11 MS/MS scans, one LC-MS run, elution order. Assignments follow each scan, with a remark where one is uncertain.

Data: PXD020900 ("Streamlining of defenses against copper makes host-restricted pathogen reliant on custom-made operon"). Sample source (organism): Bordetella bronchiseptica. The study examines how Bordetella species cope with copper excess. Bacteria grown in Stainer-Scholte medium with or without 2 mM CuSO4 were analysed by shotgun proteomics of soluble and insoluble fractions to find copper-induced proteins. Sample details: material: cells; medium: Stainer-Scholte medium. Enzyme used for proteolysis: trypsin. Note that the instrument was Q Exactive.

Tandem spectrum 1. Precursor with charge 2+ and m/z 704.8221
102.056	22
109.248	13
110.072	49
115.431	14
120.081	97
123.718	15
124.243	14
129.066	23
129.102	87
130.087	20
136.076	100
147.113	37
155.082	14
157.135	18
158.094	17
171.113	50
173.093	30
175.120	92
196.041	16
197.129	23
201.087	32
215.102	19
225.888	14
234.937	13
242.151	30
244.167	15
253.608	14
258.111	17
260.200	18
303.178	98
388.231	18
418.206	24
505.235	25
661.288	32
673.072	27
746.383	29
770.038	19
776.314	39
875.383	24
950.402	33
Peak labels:
- 175.120: y1
- 303.178: y2
- 418.206: y3
- 661.288: y5
- 776.314: y6
- 875.383: y7
- 171.113: b2
- 242.151: b3
- 158.094: y1-NH3
- 258.111: internal-GAE
- 102.056: Imm-E
- 136.076: Imm-Y
Top candidate: LGAEYVDQN[Deamidated]DQR
Confidence: very likely, 85%
Runners-up: LGAEYVDQ[Deamidated]NDQR, long shot, 15%
Bonds covered: 8 of 11
Taxon: Bordetella bronchiseptica
Precursor neutral mass: 1407.630 Da

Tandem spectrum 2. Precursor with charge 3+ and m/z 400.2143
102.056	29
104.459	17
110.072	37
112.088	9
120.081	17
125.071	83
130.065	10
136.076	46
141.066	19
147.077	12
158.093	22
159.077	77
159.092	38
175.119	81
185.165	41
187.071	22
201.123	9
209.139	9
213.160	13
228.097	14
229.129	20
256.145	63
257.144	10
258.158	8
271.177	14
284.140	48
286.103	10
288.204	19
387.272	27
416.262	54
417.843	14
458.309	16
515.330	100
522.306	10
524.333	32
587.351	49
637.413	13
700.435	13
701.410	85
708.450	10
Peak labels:
- 175.119: y1
- 288.204: y2
- 387.272: y3
- 524.333: y4
- 637.413: y5
- 708.450: y6
- 187.071: b2
- 158.093: y1-NH3
- 271.177: y2-NH3
- 159.077: a2
- 102.056: Imm-E
- 110.072: Imm-H
- 112.088: Imm-R-NH3
Top candidate: DAESSALHVLR isolated at M+1
Confidence: near certain, 99%
Bonds covered: 7 of 10
Taxon: Bordetella bronchiseptica
Precursor neutral mass: 1197.621 Da (M+1 peak)

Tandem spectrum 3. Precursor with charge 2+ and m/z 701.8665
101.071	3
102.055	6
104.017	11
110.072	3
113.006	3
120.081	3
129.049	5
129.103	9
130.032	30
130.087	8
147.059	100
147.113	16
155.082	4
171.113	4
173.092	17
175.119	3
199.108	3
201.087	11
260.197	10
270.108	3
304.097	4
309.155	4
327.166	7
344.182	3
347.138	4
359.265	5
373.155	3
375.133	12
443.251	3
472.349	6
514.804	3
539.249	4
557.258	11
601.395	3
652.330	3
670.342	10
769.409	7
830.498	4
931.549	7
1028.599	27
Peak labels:
- 147.113: y1
- 260.197: y2
- 359.265: y3
- 472.349: y4
- 601.395: y5
- 830.498: y7
- 931.549: y8
- 1028.599: y9
- 514.804: y9^2+
- 201.087: b2
- 375.133: b3
- 129.103: y1-H2O
- 130.087: y1-NH3
- 173.092: a2
- 347.138: a3
- 309.155: internal-PTQ-H2O
- 327.166: internal-PTQ
- 344.182: internal-TEI
- 373.155: internal-C[Propionamide]PT
- 443.251: internal-TEIV
- 557.258: internal-PTQTE
- 670.342: internal-PTQTEI
- 101.071: Imm-Q
- 102.055: Imm-E
Top candidate: AEC[Propionamide]PTQTEIVIK
Confidence: very likely, 90%
Bonds covered: 9 of 11
Taxon: Bordetella bronchiseptica
Precursor neutral mass: 1401.718 Da

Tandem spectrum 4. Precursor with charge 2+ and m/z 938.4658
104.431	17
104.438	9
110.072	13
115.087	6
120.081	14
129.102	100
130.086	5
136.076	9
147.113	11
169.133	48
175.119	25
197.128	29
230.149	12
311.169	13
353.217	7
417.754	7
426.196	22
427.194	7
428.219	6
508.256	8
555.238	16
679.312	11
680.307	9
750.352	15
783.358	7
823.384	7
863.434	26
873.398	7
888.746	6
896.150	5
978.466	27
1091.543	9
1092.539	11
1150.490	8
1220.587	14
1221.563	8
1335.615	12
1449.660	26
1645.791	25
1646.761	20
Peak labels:
- 175.119: y1
- 508.256: y4
- 679.312: y6
- 750.352: y7
- 863.434: y8
- 978.466: y9
- 1091.543: y10
- 1220.587: y11
- 1335.615: y12
- 1449.660: y13
- 1645.791: y15
- 823.384: y15^2+
- 230.149: b2
- 311.169: internal-PVN
- 426.196: internal-PVND
- 555.238: internal-PVNDE
- 120.081: Imm-F
- 1092.539: y10 isotope
Top candidate: TKPVNDEIDLAGNGFER isolated at M+1
Confidence: near certain, 99%
Bonds covered: 11 of 16
Taxon: Bordetella bronchiseptica
Precursor neutral mass: 1874.917 Da (M+1 peak)

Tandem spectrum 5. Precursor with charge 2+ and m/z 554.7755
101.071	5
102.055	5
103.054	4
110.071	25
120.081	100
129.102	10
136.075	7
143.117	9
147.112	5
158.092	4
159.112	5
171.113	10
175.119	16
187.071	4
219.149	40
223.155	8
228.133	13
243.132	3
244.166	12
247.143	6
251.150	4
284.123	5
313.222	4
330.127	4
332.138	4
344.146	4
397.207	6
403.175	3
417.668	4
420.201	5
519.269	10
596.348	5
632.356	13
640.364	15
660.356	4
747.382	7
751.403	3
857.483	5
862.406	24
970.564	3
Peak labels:
- 175.119: y1
- 420.201: y3
- 519.269: y4
- 632.356: y5
- 747.382: y6
- 862.406: y7
- 247.143: b2
- 158.092: y1-NH3
- 332.138: y2-NH3
- 403.175: y3-NH3
- 219.149: a2
- 143.117: internal-VA-CO
- 171.113: internal-VA
- 330.127: internal-VDD
- 344.146: internal-DDL
- 120.081: Imm-F
Top candidate: FVDDLVAC[Propionamide]R
Confidence: likely, 75%
Precursor neutral mass: 1107.536 Da

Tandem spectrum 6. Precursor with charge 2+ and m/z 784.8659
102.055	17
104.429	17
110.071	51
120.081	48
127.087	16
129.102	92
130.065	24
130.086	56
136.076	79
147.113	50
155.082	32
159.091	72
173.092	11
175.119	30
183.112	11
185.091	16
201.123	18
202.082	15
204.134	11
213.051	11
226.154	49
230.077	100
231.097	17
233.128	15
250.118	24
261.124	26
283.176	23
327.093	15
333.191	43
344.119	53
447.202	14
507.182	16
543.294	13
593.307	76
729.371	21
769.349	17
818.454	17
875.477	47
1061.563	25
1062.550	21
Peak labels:
- 147.113: y1
- 333.191: y2
- 593.307: y4
- 818.454: y6
- 875.477: y7
- 1061.563: y8
- 230.077: b2
- 344.119: b3
- 507.182: b4
- 129.102: y1-H2O
- 130.086: y1-NH3
- 213.051: b2-NH3
- 327.093: b3-NH3
- 202.082: a2
- 127.087: internal-GP-CO
- 155.082: internal-GP
- 226.154: internal-PK
- 233.128: internal-PY-CO
- 261.124: internal-PY
- 283.176: internal-GPK
- 447.202: internal-PYW
- 136.076: Imm-Y
- 159.091: Imm-W
Top candidate: NDNYWGPKPYWK isolated at M+1
Confidence: very likely, 90%
Bonds covered: 8 of 11
Taxon: Bordetella bronchiseptica
Precursor neutral mass: 1567.717 Da (M+1 peak)

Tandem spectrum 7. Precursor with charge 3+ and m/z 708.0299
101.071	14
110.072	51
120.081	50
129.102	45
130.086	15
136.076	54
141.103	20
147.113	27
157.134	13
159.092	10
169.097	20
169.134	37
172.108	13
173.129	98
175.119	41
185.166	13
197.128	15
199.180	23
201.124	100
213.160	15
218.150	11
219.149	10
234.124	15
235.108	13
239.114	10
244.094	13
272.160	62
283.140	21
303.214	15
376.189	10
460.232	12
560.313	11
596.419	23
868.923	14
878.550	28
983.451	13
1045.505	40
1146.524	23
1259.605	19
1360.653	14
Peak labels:
- 175.119: y1
- 303.214: y2
- 560.313: y5
- 983.451: y8
- 1146.524: y9
- 1259.605: y10
- 1360.653: y11
- 868.923: y15^2+
- 201.124: b2
- 272.160: b3
- 173.129: a2
- 141.103: internal-PA-CO
- 169.097: internal-PA
- 239.114: internal-HT
- 110.072: Imm-H
- 136.076: Imm-Y
Top candidate: SLALPAAHTIYYEMGAEKR isolated at M+1
Confidence: near certain, 99%
Bonds covered: 10 of 18
Taxon: Bordetella bronchiseptica
Precursor neutral mass: 2121.068 Da (M+1 peak)

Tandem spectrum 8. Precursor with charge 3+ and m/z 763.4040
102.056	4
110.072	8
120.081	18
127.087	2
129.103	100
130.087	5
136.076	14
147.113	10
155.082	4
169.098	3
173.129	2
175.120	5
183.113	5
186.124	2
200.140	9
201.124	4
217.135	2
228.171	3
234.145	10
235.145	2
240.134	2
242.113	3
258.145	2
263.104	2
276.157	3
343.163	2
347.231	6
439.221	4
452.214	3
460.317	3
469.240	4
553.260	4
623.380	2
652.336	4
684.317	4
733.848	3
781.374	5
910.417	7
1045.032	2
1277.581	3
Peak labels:
- 147.113: y1
- 234.145: y2
- 347.231: y3
- 460.317: y4
- 623.380: y5
- 1045.032: y19^2+
- 200.140: b2
- 129.103: y1-H2O
- 130.087: y1-NH3
- 183.113: b2-NH3
- 169.098: b4-NH3^2+
- 240.134: internal-GSI-H2O
- 242.113: internal-PGS
- 258.145: internal-GSI
- 469.240: internal-PGSIN
- 102.056: Imm-E
- 110.072: Imm-H
- 120.081: Imm-F
- 136.076: Imm-Y
Top candidate: AKPGSINPHTDFTAEVYILSK
Confidence: very likely, 90%
Bonds covered: 6 of 20
Taxon: Bordetella bronchiseptica
Precursor neutral mass: 2287.190 Da

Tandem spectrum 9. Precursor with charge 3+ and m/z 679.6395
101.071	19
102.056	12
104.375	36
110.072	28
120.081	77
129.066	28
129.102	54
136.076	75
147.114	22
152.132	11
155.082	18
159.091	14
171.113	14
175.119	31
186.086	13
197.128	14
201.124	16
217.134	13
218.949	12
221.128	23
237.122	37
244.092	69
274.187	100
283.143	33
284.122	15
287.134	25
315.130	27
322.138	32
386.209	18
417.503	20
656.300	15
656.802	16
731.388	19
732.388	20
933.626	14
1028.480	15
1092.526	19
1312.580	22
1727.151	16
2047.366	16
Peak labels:
- 175.119: y1
- 274.187: y2
- 731.388: y6
- 1028.480: y8
- 656.300: y11^2+
- 129.066: b2
- 244.092: b3
- 315.130: b4
- 101.071: a2
- 287.134: a4
- 171.113: internal-AV
- 284.122: internal-PAD
- 110.072: Imm-H
- 120.081: Imm-F
- 136.076: Imm-Y
- 159.091: Imm-W
- 656.802: y11^2+ isotope
- 732.388: y6 isotope
Top candidate: AGDAVYFPADC[Carbamidomethyl]HGVWDVR isolated at M+2
Confidence: very likely, 90%
Bonds covered: 8 of 17
Taxon: Bordetella bronchiseptica
Precursor neutral mass: 2035.897 Da (M+2 peak)

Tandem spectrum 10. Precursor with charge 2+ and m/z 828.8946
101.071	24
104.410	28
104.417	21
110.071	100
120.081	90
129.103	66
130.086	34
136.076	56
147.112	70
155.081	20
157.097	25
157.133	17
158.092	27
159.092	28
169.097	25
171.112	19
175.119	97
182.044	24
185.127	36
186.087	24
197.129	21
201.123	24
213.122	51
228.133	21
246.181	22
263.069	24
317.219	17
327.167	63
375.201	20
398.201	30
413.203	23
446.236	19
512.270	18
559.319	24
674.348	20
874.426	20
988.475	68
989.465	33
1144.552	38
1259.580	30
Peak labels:
- 175.119: y1
- 375.201: y3
- 446.236: y4
- 559.319: y5
- 674.348: y6
- 874.426: y8
- 988.475: y9
- 1144.552: y11
- 1259.580: y12
- 213.122: b2
- 327.167: b3
- 398.201: b4
- 158.092: y1-NH3
- 185.127: a2
Top candidate: [Formyl]-ALNADGVNAEDIAAER
Confidence: very likely, 85%
Bonds covered: 11 of 15
Taxon: Bordetella bronchiseptica
Precursor neutral mass: 1655.775 Da

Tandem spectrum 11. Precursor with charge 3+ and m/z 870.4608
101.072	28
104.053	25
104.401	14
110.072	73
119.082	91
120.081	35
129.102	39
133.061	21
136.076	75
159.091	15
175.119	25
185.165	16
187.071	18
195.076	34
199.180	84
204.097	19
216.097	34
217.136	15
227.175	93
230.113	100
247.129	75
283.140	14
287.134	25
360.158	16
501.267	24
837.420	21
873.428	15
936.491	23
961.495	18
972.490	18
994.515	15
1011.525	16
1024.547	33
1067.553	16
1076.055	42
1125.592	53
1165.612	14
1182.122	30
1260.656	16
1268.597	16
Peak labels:
- 247.129: y2
- 1260.656: y11
- 230.113: b2
- 837.420: b8
- 936.491: b9
- 1165.612: b11
- 994.515: b19^2+
- 1076.055: b20^2+
- 1125.592: b21^2+
- 1182.122: b22^2+
- 1067.553: b20-NH3^2+
- 199.180: internal-LL-CO
- 216.097: internal-QS
- 227.175: internal-LL
- 283.140: internal-PGQ
- 287.134: internal-SQA
- 101.072: Imm-Q
- 110.072: Imm-H
- 136.076: Imm-Y
Top candidate: TQSQALAHVQTIAAERPGQYVLLD
Confidence: very likely, 90%
Bonds covered: 9 of 23
Taxon: Bordetella bronchiseptica
Precursor neutral mass: 2608.361 Da